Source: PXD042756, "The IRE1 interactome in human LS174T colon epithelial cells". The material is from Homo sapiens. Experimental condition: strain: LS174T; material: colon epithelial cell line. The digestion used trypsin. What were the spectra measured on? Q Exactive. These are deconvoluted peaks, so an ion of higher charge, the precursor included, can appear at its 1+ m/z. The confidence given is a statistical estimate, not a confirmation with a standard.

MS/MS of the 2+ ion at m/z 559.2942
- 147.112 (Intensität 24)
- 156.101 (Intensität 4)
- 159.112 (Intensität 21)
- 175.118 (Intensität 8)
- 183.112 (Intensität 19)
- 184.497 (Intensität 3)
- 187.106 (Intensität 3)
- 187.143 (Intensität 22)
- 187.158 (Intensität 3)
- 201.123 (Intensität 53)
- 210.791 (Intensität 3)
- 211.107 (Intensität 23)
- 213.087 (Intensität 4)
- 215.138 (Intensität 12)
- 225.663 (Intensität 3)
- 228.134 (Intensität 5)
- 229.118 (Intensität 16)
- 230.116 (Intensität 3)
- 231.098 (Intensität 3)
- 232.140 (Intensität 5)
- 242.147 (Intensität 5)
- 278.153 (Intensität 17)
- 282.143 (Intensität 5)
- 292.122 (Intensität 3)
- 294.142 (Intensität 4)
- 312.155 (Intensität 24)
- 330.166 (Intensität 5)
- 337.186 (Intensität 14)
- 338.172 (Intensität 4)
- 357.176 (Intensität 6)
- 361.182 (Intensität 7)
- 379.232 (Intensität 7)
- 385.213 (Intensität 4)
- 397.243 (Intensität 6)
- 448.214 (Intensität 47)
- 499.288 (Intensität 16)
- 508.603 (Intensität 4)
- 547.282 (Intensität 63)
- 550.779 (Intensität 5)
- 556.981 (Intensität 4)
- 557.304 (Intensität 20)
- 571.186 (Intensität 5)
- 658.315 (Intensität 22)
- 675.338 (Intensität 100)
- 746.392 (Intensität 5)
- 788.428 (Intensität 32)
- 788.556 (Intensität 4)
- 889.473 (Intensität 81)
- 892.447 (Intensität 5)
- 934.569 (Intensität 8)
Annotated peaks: [(675.338, "y6"), (889.473, "y8"), (547.282, "y5"), (201.123, "a2"), (448.214, "y4"), (788.428, "y7"), (312.155, "b3-H2O"), (211.107, "b2-H2O"), (658.315, "y6-NH3"), (187.143, "int. TL-CO"), (159.112, "int. VS-CO"), (229.118, "b2"), (215.138, "int. TL"), (175.118, "y1"), (361.182, "y3"), (242.147, "int. LQ"), (228.134, "int. QV"), (330.166, "b3"), (550.779, "precursor-NH3²⁺"), (338.172, "y6²⁺"), (187.106, "int. VS")]
Peptide matches:
  EVTLQVSGER (secure, 99%)
Modifications: none
Chemical formula: C46H80N14O18
Monoisotopic mass: 1116.5775 Da
Precursor error: -3.3 ppm
Explained intensity: 73%
Cleavages seen: 7 of 9
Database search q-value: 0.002
From protein: Serine/threonine-protein kinase/endoribonuclease IRE2 (ERN2, Q76MJ5)